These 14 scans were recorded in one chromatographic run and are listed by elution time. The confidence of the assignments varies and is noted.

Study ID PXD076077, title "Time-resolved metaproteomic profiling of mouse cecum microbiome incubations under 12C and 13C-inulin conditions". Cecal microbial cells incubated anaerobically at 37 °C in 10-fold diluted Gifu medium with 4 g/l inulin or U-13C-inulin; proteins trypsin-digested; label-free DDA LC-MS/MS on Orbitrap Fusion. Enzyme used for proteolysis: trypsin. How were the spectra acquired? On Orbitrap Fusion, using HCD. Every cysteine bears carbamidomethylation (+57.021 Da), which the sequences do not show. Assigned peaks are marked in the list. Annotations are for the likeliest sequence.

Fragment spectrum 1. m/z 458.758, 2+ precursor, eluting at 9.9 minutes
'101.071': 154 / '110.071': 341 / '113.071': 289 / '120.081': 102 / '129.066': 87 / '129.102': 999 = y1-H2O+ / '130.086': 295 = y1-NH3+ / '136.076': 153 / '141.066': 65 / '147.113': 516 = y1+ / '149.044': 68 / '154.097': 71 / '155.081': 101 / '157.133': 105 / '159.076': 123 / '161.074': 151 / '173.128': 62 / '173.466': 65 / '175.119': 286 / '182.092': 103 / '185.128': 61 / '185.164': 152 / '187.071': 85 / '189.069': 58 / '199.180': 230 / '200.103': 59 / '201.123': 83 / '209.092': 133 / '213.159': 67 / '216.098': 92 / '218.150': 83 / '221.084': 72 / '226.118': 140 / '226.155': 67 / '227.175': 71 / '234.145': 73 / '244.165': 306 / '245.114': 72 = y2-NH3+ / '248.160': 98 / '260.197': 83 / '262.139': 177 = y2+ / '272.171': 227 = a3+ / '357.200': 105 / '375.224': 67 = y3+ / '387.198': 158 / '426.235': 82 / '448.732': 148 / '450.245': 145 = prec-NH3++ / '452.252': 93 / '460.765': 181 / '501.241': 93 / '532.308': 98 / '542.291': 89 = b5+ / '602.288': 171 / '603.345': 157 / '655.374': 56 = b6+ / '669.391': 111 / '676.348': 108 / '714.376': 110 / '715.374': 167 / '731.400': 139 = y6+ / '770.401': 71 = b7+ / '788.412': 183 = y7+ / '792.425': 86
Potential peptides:
1. KGNELLDK | 0.80
2. KGNEILDK | 0.15
Mass alone cannot separate the I and L versions.

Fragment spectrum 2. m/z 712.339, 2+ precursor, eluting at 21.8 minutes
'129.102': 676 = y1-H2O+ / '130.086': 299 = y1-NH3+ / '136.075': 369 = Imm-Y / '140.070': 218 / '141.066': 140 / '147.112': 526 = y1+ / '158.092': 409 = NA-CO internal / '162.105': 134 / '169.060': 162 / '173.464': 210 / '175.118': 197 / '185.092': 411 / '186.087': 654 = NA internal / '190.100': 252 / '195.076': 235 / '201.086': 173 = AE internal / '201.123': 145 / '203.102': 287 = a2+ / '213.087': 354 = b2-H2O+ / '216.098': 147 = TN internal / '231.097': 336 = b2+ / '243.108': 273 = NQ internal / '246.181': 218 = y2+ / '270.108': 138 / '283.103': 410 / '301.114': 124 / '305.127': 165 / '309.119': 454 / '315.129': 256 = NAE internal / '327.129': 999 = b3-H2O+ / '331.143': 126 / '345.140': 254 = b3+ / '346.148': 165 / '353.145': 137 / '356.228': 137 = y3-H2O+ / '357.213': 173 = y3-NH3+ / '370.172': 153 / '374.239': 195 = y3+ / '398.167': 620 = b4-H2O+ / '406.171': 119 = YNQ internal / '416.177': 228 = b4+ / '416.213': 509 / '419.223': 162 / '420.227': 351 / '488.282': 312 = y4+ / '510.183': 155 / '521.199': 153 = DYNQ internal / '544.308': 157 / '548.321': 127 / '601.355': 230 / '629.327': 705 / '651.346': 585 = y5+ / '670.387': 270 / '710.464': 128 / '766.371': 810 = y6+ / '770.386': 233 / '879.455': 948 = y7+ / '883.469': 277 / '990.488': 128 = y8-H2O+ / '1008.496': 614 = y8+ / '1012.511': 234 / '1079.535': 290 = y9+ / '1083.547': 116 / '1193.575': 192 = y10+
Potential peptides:
1. ETNAELDYNQVK | 0.99
Modifications: none
Molecular formula: C60H94N16O24

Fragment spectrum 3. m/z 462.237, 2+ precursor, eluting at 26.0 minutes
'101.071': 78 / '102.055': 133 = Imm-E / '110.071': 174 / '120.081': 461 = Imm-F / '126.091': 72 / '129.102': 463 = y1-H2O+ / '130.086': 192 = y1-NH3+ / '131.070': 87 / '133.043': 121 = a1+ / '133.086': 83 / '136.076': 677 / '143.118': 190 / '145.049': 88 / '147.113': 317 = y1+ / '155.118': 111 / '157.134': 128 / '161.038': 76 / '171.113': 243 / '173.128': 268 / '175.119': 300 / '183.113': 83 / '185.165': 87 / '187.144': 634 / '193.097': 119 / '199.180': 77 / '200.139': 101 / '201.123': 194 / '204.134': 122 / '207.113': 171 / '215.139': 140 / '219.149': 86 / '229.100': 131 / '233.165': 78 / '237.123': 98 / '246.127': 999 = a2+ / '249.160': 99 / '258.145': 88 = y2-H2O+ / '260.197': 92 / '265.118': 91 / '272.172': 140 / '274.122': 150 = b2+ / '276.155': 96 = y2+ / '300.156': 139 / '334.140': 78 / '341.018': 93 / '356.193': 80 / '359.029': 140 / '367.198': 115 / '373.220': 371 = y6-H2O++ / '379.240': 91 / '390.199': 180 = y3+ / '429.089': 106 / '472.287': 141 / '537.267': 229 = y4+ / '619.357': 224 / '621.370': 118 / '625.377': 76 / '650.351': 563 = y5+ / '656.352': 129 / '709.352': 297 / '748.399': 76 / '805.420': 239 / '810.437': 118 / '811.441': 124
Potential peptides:
1. CILFNEK | 0.99
Modifications: only the fixed ones
Molecular formula: C41H66N10O12S

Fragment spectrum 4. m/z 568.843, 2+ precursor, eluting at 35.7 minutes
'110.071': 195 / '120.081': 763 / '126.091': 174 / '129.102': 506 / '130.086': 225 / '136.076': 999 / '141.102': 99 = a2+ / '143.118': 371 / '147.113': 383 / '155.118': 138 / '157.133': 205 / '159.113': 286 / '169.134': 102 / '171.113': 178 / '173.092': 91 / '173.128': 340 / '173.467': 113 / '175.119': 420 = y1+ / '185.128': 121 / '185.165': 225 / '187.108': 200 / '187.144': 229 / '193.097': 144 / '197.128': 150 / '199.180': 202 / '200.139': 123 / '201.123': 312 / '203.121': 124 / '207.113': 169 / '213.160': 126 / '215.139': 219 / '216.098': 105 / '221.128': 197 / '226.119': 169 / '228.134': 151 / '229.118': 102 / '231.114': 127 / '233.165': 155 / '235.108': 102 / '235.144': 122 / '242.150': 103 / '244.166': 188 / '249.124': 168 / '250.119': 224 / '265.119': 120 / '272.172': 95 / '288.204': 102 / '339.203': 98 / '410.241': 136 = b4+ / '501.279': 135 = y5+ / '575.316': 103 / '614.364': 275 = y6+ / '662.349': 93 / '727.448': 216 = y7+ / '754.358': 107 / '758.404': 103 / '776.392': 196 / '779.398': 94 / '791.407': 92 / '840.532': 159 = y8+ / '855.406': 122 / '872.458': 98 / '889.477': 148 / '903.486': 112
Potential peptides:
1. APQLIIATPGR | 0.90
Modifications: none
Molecular formula: C51H89N15O14

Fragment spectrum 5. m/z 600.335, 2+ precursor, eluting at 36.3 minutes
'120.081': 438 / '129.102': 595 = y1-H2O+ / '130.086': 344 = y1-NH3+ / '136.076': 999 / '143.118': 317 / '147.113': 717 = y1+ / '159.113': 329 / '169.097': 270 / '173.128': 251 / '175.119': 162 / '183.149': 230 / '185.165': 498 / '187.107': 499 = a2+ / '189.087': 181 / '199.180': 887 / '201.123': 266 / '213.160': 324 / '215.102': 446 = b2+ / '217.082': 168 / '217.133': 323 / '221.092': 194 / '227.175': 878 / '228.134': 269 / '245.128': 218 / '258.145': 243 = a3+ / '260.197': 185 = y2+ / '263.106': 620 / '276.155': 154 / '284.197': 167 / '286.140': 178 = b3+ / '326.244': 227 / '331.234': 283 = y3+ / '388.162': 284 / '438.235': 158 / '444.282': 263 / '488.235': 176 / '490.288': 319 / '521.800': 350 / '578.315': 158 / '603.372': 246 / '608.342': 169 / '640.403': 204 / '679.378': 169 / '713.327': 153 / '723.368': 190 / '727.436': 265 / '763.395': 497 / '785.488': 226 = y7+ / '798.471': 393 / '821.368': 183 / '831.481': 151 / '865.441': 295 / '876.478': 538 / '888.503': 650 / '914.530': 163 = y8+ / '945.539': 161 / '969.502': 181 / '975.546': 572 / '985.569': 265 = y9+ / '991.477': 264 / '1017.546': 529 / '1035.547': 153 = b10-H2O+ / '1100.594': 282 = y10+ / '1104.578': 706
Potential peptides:
1. VDAENNLIAIK | 0.99
Modifications: none
Molecular formula: C52H90N14O18

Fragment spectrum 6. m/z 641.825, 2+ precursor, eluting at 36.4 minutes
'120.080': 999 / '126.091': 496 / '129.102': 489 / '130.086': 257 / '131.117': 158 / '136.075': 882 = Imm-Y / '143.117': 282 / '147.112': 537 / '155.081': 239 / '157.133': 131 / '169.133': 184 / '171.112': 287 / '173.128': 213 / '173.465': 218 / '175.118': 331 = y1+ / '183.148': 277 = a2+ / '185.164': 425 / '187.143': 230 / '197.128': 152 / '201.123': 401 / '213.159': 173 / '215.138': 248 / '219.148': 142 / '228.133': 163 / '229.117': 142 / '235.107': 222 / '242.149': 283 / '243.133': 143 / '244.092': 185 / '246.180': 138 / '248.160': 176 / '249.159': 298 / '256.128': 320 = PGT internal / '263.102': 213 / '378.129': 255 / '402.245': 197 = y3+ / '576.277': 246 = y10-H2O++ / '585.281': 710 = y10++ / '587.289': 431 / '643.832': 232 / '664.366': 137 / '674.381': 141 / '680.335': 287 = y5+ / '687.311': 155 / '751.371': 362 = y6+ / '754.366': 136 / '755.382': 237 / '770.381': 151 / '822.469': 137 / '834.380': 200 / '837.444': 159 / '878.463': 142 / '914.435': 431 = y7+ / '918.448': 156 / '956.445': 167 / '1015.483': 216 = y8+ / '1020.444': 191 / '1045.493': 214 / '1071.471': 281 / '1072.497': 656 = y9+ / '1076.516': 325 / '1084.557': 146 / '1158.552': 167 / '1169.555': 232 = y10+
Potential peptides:
1. LPGTYAYDNLR | 0.99
Modifications: none
Molecular formula: C58H87N15O18

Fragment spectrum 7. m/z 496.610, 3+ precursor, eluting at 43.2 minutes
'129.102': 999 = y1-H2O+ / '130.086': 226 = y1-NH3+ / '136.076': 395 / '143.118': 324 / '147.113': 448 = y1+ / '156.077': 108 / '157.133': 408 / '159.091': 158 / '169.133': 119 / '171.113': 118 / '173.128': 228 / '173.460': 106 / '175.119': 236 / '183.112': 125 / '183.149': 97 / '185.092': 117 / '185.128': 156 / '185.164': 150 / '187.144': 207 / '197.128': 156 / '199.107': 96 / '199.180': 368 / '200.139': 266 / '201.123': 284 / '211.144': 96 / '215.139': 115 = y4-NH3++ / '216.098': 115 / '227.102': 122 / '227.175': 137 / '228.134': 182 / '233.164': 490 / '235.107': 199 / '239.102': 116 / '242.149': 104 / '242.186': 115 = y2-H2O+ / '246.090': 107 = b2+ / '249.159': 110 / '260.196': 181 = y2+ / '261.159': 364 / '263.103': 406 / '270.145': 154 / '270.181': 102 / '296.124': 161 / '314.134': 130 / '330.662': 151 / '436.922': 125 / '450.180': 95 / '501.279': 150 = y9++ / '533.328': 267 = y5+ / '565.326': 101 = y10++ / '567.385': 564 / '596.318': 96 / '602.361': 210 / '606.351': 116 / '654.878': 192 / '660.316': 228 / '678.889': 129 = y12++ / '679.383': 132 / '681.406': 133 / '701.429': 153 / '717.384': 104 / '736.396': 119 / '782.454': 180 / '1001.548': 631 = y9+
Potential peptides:
1. MNLKPEEISSVIK | 0.99
Modifications: none
Molecular formula: C65H114N16O21S

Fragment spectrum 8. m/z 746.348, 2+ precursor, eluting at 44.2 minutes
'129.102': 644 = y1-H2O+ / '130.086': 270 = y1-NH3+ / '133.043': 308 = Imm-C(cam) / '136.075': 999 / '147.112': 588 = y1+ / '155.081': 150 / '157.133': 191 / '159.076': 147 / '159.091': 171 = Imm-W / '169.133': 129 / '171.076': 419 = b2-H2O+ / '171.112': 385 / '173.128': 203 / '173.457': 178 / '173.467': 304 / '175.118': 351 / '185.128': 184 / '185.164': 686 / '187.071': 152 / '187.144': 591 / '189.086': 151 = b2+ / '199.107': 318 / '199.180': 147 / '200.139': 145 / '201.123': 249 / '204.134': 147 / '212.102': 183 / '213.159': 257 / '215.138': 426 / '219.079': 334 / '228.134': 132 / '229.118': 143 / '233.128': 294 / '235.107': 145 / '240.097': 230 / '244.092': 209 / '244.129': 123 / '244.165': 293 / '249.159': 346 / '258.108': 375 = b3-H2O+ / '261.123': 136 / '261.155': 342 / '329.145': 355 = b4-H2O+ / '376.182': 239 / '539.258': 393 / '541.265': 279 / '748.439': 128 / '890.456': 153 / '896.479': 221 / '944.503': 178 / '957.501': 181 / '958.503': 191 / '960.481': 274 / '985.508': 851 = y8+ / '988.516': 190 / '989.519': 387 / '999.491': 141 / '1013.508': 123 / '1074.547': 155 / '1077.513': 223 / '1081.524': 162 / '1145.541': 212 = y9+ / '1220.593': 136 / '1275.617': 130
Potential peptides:
1. STSACPNVNDWLK | 0.90
Modifications: only the fixed ones
Molecular formula: C63H98N18O22S

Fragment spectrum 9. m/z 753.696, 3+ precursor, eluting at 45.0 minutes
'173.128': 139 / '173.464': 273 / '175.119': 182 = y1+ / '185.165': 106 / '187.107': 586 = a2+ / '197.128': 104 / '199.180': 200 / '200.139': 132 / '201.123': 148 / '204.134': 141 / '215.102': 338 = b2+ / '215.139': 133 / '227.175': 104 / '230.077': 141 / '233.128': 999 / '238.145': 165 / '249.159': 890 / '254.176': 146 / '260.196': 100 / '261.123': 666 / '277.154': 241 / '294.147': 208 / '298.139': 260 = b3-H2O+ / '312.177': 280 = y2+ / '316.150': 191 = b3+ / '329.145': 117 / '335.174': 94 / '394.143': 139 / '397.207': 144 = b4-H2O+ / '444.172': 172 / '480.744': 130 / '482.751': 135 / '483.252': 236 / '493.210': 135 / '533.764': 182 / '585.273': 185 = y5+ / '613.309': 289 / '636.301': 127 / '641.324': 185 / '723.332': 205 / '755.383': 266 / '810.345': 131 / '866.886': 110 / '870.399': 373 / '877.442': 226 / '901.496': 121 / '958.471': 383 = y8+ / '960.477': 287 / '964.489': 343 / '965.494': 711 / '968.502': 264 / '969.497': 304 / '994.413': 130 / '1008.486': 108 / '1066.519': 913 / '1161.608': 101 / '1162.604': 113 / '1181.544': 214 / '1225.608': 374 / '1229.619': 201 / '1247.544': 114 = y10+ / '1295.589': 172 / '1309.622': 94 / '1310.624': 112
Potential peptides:
1. VDTVIINGAECEPYITGDHR | 0.90
Modifications: only the fixed ones
Molecular formula: C96H151N27O34S

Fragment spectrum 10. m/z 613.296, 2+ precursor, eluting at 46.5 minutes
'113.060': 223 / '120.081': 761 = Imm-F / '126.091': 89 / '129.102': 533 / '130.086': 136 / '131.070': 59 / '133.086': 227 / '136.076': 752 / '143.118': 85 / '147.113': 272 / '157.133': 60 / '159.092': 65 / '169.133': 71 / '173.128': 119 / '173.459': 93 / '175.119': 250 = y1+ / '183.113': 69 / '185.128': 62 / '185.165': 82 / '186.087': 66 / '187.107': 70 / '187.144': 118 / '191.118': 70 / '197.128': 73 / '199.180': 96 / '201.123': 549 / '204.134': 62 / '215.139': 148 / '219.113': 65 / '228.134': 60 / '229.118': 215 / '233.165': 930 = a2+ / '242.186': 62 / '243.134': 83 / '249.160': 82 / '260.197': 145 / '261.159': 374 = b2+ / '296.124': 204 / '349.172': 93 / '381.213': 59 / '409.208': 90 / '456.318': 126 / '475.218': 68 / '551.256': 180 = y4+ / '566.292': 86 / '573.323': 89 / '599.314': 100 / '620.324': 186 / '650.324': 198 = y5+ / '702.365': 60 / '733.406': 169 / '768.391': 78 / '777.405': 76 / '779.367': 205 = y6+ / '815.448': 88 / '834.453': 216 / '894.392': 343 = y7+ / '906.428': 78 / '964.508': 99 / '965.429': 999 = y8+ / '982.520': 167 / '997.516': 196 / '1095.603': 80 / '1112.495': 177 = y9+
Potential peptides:
1. LFADEVNFDR | 0.99
Modifications: none
Molecular formula: C55H80N14O18

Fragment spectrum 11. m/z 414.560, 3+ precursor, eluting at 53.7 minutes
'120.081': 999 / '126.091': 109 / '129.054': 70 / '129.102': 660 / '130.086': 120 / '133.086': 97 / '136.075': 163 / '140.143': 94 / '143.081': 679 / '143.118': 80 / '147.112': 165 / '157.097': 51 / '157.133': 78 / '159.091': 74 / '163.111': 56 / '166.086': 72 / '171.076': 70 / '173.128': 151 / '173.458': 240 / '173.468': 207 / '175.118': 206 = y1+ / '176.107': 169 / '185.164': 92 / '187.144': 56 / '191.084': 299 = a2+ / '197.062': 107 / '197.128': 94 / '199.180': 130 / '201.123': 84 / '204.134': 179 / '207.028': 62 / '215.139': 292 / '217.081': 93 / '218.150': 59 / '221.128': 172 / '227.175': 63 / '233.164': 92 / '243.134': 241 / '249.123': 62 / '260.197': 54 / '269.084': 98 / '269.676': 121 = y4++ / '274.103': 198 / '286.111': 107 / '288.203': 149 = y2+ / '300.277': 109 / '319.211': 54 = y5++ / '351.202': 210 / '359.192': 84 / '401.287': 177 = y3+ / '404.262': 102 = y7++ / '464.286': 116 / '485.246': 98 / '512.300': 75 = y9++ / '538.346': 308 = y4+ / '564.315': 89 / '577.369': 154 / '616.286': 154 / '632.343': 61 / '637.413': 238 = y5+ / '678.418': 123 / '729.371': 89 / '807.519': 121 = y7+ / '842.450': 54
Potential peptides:
1. SMTDGLVHLLR | 0.99
Modifications: none
Molecular formula: C53H92N16O16S

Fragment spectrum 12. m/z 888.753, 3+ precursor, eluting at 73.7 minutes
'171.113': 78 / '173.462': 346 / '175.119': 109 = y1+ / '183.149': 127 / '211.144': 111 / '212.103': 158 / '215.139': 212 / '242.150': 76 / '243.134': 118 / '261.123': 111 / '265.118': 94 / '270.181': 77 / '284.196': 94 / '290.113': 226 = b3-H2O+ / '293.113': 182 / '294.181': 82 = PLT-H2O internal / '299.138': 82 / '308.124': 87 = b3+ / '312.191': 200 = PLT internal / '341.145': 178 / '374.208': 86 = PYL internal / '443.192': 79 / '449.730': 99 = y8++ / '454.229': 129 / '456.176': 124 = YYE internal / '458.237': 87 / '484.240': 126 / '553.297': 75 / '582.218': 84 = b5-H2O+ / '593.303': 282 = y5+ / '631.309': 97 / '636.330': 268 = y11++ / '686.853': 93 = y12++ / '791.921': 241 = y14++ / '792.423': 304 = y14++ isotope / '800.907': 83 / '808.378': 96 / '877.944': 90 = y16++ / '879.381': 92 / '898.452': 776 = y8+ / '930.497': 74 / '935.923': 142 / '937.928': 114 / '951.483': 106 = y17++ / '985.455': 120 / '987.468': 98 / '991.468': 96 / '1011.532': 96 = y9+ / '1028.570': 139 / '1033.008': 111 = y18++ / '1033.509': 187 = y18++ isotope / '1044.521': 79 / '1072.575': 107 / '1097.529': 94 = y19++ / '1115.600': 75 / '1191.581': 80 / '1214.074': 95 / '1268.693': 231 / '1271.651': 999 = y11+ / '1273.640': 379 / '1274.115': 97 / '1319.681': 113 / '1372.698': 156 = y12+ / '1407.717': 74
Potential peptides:
1. GSYYEYFGDPLTPYLPAHPSSFR | 0.99
Modifications: none
Molecular formula: C127H170N28O36

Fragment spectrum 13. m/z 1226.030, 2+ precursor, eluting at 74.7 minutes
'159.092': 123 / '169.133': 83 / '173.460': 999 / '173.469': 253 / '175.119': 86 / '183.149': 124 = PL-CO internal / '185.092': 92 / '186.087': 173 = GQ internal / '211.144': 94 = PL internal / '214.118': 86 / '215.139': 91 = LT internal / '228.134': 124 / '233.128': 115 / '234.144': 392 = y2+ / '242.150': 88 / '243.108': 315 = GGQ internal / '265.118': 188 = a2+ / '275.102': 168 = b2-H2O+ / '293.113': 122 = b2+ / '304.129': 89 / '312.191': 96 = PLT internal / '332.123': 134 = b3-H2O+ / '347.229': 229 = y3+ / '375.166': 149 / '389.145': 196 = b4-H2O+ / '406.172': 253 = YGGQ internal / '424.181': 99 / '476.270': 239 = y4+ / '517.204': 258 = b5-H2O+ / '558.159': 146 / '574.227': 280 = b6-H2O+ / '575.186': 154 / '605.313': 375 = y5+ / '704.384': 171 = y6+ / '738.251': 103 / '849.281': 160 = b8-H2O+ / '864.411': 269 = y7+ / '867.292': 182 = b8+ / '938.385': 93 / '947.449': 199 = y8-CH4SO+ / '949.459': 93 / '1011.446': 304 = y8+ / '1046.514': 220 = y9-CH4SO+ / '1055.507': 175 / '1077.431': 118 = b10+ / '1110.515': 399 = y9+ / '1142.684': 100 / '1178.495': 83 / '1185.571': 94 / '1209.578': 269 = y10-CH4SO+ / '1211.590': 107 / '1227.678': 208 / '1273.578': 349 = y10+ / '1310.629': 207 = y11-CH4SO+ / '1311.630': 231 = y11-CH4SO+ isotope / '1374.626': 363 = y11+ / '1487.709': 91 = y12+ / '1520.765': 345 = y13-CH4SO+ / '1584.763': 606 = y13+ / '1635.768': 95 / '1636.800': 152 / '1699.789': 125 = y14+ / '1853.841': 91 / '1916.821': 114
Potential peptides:
1. EYGGQGCDPLTYVM(ox)CVEELSK | 0.99
Modifications: oxidation on M14
Molecular formula: C103H159N25O38S3

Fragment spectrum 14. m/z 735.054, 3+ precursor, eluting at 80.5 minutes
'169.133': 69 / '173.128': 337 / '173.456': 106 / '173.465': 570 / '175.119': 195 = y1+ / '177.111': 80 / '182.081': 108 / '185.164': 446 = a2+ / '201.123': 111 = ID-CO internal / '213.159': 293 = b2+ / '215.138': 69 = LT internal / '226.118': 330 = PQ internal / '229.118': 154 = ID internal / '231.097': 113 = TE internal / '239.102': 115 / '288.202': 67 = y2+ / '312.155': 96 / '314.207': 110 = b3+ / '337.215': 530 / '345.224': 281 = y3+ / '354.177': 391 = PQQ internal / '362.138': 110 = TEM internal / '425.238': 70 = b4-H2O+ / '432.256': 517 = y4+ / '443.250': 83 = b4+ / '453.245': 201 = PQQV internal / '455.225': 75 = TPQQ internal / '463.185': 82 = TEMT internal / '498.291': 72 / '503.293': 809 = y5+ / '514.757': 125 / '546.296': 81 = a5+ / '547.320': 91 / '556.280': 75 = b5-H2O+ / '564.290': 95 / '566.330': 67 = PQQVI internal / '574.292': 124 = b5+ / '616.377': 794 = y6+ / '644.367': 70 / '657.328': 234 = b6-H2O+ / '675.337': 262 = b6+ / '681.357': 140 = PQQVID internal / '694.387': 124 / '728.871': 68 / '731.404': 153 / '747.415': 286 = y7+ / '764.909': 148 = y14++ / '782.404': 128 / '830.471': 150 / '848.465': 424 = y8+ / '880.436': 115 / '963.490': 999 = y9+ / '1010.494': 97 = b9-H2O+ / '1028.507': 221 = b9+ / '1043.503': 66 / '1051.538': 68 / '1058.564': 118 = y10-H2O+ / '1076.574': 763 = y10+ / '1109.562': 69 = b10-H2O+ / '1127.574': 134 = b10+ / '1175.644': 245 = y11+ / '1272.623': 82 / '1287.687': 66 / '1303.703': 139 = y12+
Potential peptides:
1. VLTEMTPQQVIDTMLASGLR | 0.99
Modifications: none
Molecular formula: C94H163N25O31S2